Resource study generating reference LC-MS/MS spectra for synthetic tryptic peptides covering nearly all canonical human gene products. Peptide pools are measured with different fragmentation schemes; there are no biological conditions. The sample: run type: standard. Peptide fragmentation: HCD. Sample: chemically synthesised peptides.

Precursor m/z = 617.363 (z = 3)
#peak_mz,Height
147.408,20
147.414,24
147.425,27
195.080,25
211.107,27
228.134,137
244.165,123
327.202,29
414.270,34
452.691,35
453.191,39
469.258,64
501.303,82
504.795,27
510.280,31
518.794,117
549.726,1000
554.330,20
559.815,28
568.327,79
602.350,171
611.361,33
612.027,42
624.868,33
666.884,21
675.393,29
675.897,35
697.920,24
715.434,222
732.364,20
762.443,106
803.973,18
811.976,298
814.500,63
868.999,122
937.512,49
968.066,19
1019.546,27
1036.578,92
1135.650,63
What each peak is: 244.165 [y2 +PK], 414.270 [y4 +GI], 501.303 [y5 +S], 602.350 [y6 +T], 715.434 [y7 +L], 814.500 [y8 +V], 697.920 [y13++], 762.443 [y14++ +E], 811.976 [y15++ +V], 868.999 [y16++ +N], 228.134 [b2 +LN], 327.202 [b3 +V], 937.512 [b8], 469.258 [b8++], 1036.578 [b9 +V], 518.794 [b9++], 1135.650 [b10 +V], 568.327 [b10++], 624.868 [b11++ +L], 675.393 [b12++ +T], 211.107 [b2-NH3], 1019.546 [b9-NH3], 510.280 [b9-NH3++], 559.815 [b10-NH3++], 666.884 [b12-NH3++], 611.361 [parent-H2O+++], 675.897 [b12++ isotope]
Likeliest peptide: LNVERPLDVVLTSGIPK (prob. 99%)
Molecular formula: C83H144N22O25
Calculated mass: 1849.0673 Da
Intensity explained: 62%
Order taken from the database: R5-D8, G14-I15, P16-K17